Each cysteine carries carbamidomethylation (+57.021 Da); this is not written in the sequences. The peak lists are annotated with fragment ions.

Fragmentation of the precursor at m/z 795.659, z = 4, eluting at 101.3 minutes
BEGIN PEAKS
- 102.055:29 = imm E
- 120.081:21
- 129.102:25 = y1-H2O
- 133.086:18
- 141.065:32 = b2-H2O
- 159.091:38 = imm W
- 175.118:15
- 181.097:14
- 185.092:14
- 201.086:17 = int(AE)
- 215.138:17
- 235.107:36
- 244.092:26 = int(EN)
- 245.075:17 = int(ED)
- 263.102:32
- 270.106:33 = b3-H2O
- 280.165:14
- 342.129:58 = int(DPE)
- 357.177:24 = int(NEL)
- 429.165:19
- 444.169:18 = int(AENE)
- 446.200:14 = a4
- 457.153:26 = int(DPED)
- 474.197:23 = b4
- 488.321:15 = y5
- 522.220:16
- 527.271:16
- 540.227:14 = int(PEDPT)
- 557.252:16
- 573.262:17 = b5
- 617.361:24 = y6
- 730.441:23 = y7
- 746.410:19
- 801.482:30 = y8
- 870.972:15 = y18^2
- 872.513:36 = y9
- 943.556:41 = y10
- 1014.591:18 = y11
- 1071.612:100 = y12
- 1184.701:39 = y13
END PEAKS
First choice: GTEWVDPEDPTVIAENELLGAAAAIEAAAKK
Certainty: fairly high, 90%
PTMs: none; Calculated mass: 3178.6034 Da; Bond coverage: 12 of 30; Protein: Talin-1 (TLN1, Q9Y490); Order not fixed by the main ion series: G1-W4, D6-I13, A14-L18, A27-K31

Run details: Biological source: Homo sapiens. The sample: strain: SW480; material: colon carcinoma cells; treatment: KP1537; extract: cytoplasmic fraction; method: shotgun LC-MS/MS, Q Exactive. Cleavage enzyme: trypsin. Ions fragmented via HCD.